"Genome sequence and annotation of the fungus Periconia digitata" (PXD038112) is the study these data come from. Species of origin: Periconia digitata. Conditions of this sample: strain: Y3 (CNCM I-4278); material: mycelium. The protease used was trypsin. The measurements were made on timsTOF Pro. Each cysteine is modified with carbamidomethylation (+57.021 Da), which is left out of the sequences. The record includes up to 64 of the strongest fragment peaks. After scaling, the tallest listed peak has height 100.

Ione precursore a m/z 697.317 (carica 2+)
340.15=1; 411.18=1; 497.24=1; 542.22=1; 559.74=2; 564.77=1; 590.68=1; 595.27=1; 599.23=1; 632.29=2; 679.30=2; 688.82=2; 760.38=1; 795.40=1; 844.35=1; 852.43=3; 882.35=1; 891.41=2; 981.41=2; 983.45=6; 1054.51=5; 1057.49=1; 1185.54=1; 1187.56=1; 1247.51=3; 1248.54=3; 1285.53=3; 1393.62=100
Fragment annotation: 795.40 y7; 852.43 y8; 983.45 y9; 1054.51 y10; 1185.54 y11; 340.15 b3; 411.18 b4; 542.22 b5; 599.23 b6; 882.35 b9; 559.74 b11²⁺; 1247.51 b12; 688.82 precursor-NH3²⁺; 1393.62 precursor
Sequences that fit:
1) HAMAMGPEGVHEK: 99%
Modified residues: none
Formula: C58H92N18O18S2
Share of listed intensity explained: 85%
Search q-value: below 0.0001
Protein: Ammonium transporter (PDIGIT_LOCUS8300, A0A9W4UFG2)
Position in protein: 506-518
Protein's organism: Periconia digitata
Observed mass: 1392.619 Da